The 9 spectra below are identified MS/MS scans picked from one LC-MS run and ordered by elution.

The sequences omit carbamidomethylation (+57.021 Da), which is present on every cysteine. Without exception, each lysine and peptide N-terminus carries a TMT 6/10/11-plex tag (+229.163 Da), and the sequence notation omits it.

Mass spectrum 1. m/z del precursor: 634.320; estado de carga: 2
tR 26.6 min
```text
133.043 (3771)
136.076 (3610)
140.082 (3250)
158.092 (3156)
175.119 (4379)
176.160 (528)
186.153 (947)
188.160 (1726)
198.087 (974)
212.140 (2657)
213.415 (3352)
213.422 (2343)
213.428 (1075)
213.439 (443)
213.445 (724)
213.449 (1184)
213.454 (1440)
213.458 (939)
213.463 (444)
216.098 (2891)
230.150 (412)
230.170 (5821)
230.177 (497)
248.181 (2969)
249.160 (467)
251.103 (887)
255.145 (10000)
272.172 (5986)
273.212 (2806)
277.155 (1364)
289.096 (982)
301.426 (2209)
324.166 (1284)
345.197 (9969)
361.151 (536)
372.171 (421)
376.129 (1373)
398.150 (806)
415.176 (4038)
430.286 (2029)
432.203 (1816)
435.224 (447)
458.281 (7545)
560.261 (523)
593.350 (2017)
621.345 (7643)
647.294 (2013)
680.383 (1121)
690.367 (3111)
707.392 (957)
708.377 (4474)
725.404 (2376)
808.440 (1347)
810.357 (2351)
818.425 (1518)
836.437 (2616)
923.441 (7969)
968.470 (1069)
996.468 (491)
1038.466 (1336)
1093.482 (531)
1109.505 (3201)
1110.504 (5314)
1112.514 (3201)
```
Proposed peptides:
- DLYSQCPR | confident, 99%
Share of listed intensity explained: 68%
Residues whose order the peaks leave open: none
Marked peaks: y1 +R 175.119, y2 +P 272.172, y3 +C 432.203, y4 +Q 560.261, y5 +S 647.294, y6 +Y 810.357, y7 +L 923.441, b1 +D 345.197, b2 +L 458.281, b3 +Y 621.345, b4 +S 708.377, b5 +Q 836.437, b6 +C 996.468, y1-17 158.092, y2-17 255.145, y3-17 415.176, b4-18 690.367, b5-18 818.425, a2 430.286, a3 593.350, a4 680.383, a5 808.440, a6 968.470, int SQ-18 198.087, int SQ 216.098, int LY-28 249.160, int YS 251.103, int LY 277.155, int QC 289.096, int SQC 376.129, imm. C(cam) 133.043, imm. Y 136.076, intact tag 230.170

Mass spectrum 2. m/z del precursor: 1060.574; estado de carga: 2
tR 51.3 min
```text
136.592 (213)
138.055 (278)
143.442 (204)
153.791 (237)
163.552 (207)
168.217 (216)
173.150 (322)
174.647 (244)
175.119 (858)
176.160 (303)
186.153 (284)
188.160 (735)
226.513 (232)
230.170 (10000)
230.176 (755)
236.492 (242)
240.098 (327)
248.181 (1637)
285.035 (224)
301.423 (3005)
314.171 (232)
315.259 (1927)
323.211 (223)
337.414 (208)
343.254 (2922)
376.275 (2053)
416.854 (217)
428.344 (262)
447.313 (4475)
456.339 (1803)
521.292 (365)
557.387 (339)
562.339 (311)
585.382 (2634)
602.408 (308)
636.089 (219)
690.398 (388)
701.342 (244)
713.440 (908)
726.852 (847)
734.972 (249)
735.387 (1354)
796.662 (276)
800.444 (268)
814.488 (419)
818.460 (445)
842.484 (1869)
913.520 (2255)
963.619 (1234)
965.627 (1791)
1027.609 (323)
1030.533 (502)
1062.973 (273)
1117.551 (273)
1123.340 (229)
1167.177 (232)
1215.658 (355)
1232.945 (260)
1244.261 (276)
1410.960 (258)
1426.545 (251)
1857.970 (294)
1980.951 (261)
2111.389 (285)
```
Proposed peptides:
- LLEQEALM[Oxidation]EQQDAK | confident, 99%
Share of listed intensity explained: 61%
Residues whose order the peaks leave open: L7-E9
Marked peaks: y1 +K 376.275, y2 +A 447.313, y3 +D 562.339, y4 +Q 690.398, y5 +Q 818.460, b1 +L 343.254, b2 +L 456.339, b3 +E 585.382, b4 +Q 713.440, b5 +E 842.484, b6 +A 913.520, y5-18 800.444, y7-64 1030.533, a1 315.259, a2 428.344, a3 557.387, a5 814.488, int EAL 314.171, intact tag 230.170

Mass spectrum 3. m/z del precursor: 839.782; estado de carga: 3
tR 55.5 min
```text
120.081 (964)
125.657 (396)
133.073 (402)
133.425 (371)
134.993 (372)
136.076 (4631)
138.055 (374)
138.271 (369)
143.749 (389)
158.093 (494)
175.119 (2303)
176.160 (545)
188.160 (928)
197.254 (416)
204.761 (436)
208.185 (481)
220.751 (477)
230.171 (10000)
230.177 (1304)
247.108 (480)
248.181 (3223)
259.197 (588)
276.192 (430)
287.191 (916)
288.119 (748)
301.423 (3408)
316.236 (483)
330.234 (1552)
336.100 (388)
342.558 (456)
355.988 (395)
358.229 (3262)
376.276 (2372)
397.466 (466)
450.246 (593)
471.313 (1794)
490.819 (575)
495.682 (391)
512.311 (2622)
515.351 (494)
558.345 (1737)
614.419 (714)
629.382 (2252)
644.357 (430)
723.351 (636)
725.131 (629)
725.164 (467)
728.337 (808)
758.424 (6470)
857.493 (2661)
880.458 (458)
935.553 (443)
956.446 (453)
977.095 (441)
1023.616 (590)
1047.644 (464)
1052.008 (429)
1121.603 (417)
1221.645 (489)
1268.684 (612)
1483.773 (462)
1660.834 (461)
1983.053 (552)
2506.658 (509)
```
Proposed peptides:
- GAISAEVYTEEDAASYVRK | confident, 99%
Share of listed intensity explained: 60%
Residues whose order the peaks leave open: Y8-T9, E10-D12, A13-R18
Marked peaks: y1 +K 376.276, y7 1023.616, y7^2 512.311, y12 1660.834, y13^2 +V 880.458, b1 +G 287.191, b2 +A 358.229, b3 +I 471.313, b4 +S 558.345, b5 +A 629.382, b6 +E 758.424, b7 +V 857.493, b9 +YT 1121.603, y2-17 515.351, y3-17 614.419, y6-17 935.553, a1 259.197, a2 330.234, int SAE 288.119, imm. Y 136.076, intact tag 230.171

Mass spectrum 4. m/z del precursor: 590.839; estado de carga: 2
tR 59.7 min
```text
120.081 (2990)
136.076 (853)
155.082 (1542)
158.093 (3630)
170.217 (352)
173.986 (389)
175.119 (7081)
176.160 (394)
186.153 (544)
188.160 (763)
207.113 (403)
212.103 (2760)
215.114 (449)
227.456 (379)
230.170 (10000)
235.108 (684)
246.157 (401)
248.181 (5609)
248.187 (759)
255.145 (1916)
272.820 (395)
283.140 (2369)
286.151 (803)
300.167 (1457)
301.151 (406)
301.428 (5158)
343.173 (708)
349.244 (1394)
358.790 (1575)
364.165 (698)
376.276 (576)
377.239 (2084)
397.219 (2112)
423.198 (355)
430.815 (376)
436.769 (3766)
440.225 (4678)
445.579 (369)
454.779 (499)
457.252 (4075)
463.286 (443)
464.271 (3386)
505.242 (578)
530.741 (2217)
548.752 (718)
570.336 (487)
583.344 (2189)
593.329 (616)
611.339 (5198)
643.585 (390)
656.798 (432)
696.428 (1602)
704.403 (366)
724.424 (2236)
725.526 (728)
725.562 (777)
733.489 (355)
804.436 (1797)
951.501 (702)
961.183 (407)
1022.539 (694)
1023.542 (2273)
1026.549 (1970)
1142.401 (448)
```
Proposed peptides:
- FSFLPGGAR | confident, 99%
Share of listed intensity explained: 59%
Residues whose order the peaks leave open: P5-G7
Marked peaks: y1 +R 175.119, y2 +A 246.157, y5 +PGG 457.252, y6 +L 570.336, y8 +SF 804.436, b1 +F 377.239, b2 +S 464.271, b3 +F 611.339, b4 +L 724.424, y1-17 158.093, y3-17 286.151, y4-17 343.173, y5-17 440.225, b3-18 593.329, a1 349.244, a3 583.344, a4 696.428, int PG 155.082, int SF-28 207.113, int PGG 212.103, int SF 235.108, int PGGA 283.140, imm. F 120.081, intact tag 230.170

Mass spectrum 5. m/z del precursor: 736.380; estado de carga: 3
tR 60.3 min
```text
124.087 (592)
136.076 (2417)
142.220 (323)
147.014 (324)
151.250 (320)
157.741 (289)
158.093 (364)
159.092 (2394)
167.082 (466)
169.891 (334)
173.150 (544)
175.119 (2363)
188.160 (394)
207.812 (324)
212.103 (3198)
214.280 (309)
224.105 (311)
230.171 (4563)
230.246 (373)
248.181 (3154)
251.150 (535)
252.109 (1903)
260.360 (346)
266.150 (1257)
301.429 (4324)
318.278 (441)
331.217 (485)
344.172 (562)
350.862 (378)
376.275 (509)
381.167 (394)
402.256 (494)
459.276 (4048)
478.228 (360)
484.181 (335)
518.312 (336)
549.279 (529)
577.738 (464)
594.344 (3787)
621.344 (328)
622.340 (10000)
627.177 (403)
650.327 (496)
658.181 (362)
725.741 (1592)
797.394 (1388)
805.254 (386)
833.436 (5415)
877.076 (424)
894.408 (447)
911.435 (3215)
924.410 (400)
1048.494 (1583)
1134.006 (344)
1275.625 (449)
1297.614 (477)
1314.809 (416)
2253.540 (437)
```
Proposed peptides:
- TAGYPNVNIHNFTTSWR | confident, 99%
Share of listed intensity explained: 69%
Residues whose order the peaks leave open: P5-N6, N8-I9, T14-W16
Marked peaks: y1 +R 175.119, y4 +TSW 549.279, y5 +T 650.327, y6 +F 797.394, y7 +N 911.435, y8 +H 1048.494, y10 +NI 1275.625, b1 +T 331.217, b2 +A 402.256, b3 +G 459.276, b4 +Y 622.340, b6 +PN 833.436, y1-17 158.093, y2-17 344.172, y7-17 894.408, a4 594.344, int PN 212.103, int IH 251.150, int HN 252.109, imm. Y 136.076, imm. W 159.092, intact tag 230.171

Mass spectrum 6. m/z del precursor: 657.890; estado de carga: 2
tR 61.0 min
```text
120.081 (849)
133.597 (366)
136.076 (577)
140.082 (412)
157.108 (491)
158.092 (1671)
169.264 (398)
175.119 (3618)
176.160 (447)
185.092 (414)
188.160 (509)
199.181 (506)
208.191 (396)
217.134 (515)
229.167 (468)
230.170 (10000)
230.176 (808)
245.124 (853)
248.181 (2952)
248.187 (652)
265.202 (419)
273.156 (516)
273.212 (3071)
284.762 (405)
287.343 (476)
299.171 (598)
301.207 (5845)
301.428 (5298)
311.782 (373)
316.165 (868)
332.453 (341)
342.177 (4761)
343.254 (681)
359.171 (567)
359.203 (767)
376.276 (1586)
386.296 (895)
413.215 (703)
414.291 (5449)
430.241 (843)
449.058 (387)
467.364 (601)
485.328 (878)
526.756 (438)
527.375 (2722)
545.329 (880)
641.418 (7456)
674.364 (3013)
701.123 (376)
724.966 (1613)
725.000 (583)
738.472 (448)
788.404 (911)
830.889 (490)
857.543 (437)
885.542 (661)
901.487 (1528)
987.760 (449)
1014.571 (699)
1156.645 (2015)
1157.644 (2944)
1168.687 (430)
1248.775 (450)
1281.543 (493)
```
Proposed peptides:
- ALINPFAPSR | confident, 99%
Share of listed intensity explained: 65%
Residues whose order the peaks leave open: P8-S9
Marked peaks: y1 +R 175.119, y3 +PS 359.203, y4 +A 430.241, y6 +PF 674.364, y7 +N 788.404, y8 +I 901.487, y9 +L 1014.571, b1 +A 301.207, b2 +L 414.291, b3 +I 527.375, b4 +N 641.418, b5 +P 738.472, b6 +F 885.542, y1-18 157.108, y1-17 158.092, y2-17 245.124, y3-17 342.177, y4-17 413.215, a1 273.212, a2 386.296, a6 857.543, int PS 185.092, int PFA 316.165, int NPF 359.171, imm. F 120.081, intact tag 230.170

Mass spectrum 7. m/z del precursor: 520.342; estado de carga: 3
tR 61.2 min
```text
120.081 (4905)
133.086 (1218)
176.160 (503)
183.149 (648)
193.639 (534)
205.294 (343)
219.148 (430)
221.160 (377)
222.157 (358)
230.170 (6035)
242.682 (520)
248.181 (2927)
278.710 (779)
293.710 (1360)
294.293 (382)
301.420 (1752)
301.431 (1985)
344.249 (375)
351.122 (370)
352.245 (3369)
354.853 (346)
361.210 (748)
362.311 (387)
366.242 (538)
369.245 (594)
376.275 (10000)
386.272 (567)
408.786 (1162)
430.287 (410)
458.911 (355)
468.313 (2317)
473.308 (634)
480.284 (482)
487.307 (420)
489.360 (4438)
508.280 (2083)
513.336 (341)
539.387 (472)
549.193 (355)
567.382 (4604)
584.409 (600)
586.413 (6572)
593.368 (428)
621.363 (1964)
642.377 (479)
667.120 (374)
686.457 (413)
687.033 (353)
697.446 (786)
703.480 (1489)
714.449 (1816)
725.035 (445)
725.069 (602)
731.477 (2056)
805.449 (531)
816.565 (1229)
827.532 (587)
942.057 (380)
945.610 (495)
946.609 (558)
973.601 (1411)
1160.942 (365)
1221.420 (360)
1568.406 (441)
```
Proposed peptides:
- RVVFLEPLK | confident, 99%
Share of listed intensity explained: 61%
Residues whose order the peaks leave open: L5-E6
Marked peaks: y1 +K 376.275, y2 +L 489.360, y3 +P 586.413, y3^2 293.710, b1 +R 386.272, b1^2 193.639, b3 +VV 584.409, b4 +F 731.477, b4^2 366.242, b6 +LE 973.601, b6^2 487.307, y4-18 697.446, b2-17 468.313, b3-17 567.382, b4-17 714.449, b5-17 827.532, a4 703.480, a6 945.610, imm. F 120.081, intact tag 230.170, a6 M+1 946.609

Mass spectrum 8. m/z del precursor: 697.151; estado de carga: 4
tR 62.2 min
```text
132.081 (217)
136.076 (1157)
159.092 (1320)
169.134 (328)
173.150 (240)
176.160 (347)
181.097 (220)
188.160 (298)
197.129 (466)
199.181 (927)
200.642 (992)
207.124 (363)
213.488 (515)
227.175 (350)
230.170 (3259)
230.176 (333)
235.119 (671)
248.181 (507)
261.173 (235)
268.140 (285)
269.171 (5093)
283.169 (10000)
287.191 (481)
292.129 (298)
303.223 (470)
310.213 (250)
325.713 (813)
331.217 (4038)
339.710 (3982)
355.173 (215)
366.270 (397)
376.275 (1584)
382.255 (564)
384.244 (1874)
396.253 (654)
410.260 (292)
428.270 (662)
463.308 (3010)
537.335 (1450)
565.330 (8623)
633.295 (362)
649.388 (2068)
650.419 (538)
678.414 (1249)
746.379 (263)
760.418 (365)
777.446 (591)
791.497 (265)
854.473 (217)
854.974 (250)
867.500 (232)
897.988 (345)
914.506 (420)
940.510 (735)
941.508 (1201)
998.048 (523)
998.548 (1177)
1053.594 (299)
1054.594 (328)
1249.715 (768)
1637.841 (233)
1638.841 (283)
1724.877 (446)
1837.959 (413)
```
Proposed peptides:
- TPHLILSSSSQRPVIYQWSK | confident, 99%
Share of listed intensity explained: 77%
Residues whose order the peaks leave open: S9-R12, P13-V14
Marked peaks: y1 +K 376.275, y2 +S 463.308, y3 +W 649.388, y4 +Q 777.446, y5 +Y 940.510, y6 +I 1053.594, y8 +PV 1249.715, y12^2 854.473, y13^2 +S 897.988, y14^2 +S 941.508, y15^2 +L 998.048, y16^2 +I 1054.594, b1 +T 331.217, b2 +P 428.270, b3 +H 565.330, b3^2 283.169, b4 +L 678.414, b4^2 339.710, b5 +I 791.497, b5^2 396.253, y4-17 760.418, b2-18 410.260, a1 303.223, a3 537.335, a4 650.419, int PV-28 169.134, int PV 197.129, int LI-28 199.181, int PH-28 207.124, int LI 227.175, int PH 235.119, int YQ 292.129, int PVI 310.213, imm. Y 136.076, imm. W 159.092, intact tag 230.170, y12^2 M+1 854.974, y15^2 M+1 998.548

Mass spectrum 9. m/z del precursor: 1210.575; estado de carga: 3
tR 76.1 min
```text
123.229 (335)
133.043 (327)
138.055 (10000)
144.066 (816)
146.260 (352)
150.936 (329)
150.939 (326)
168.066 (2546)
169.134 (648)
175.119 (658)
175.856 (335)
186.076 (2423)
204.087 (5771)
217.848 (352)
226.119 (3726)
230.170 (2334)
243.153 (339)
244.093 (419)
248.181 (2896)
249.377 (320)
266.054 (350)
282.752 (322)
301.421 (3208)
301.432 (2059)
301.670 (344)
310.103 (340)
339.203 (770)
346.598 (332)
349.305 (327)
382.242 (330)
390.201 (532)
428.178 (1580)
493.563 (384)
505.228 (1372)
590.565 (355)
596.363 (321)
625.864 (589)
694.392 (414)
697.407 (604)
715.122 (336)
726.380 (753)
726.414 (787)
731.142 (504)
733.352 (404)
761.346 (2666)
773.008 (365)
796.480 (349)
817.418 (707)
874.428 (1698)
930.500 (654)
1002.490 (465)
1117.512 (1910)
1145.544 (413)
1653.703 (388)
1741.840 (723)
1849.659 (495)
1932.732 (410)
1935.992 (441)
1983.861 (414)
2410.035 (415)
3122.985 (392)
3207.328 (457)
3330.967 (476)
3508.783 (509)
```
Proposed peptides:
- CDQQIQDM[Oxidation]PVPQSDPQLAWGCISGLQQER | fairly confident, 85%
- another sequence or form | doubtful, 15%
Share of listed intensity explained: 21%
Residues whose order the peaks leave open: M8-C21, S23-E28
Marked peaks: y1 +R 175.119, y7 817.418, y8 +I 930.500, b1 +C 390.201, b2 +D 505.228, b4 +QQ 761.346, b5 +I 874.428, b6 +Q 1002.490, b7 +D 1117.512, a4 733.352, imm. C(cam) 133.043, intact tag 230.170

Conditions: The material is from Mus musculus. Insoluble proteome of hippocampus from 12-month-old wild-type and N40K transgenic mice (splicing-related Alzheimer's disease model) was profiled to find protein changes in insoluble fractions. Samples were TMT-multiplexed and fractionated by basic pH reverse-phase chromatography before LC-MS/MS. Hippocampus extracted with RIPA; insoluble pellet in 8 M urea/2% SDS, in-gel digestion, TMT labeling, basic pH RP-HPLC into 80 fractions, 2.5 h C18 nanoLC gradient, Q Exactive HF data-dependent MS/MS. Conditions of this sample: run type: fraction series; material: hippocampus; time: 12 months of age; extract: RIPA-insoluble fraction (8 M urea, 2% SDS); tmt mix: wild type and N40K transgenic; fraction: 36. Proteolysis: trypsin. How were the spectra acquired? On Q Exactive HF, using HCD.